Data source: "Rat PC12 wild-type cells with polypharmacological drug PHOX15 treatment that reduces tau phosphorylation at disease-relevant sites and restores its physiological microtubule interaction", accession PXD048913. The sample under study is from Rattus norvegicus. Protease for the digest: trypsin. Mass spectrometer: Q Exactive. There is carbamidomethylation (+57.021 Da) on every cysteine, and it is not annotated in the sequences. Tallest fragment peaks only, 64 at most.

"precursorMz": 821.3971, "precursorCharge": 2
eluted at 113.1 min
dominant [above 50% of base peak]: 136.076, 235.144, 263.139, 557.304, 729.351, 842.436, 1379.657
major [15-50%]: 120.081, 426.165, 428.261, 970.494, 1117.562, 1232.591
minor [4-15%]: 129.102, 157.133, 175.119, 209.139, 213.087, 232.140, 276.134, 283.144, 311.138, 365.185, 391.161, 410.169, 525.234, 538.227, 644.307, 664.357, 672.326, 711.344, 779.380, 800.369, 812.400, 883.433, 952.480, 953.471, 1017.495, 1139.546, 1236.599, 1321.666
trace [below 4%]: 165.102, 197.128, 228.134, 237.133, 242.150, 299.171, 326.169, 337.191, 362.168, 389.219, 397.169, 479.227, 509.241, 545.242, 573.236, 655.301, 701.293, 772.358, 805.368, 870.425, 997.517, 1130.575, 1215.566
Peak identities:
* 120.081 = immonium F
* 136.076 = immonium Y
* 175.119 = y1
* 197.128 = int(PV)
* 232.140 = y2
* 235.144 = a2
* 242.150 = int(QI)
* 263.139 = b2
* 276.134 = int(FQ)
* 283.144 = int(YF-28)
* 299.171 = int(QIG)
* 311.138 = int(YF)
* 326.169 = int(EPV)
* 389.219 = int(FQI)
* 391.161 = int(DFQ)
* 410.169 = int(FDF)
* 426.165 = int(YFD)
* 428.261 = y4
* 525.234 = b4
* 538.227 = int(FDFQ)
* 557.304 = y5
* 573.236 = int(YFDF)
* 655.301 = y6-17
* 672.326 = y6
* 711.344 = y7-18
* 729.351 = y7
* 812.400 = p-18^2
* 842.436 = y8
* 952.480 = y9-18
* 953.471 = y9-17
* 970.494 = y9
* 1117.562 = y10
* 1215.566 = y11-17
* 1232.591 = y11
* 1379.657 = y12
Proposed peptide: VYFDFQIGDEPVGR, 99%
Formula: C76H108N18O23
Theoretical neutral mass: 1640.7835 Da
Mass error: -2.3 ppm
Matched intensity: 87%
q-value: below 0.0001
Protein match: Peptidyl-prolyl cis-trans isomerase B (Ppib, P24368)
Location: 46-59
Organism: Rattus norvegicus
Precursor neutral mass: 1640.780 Da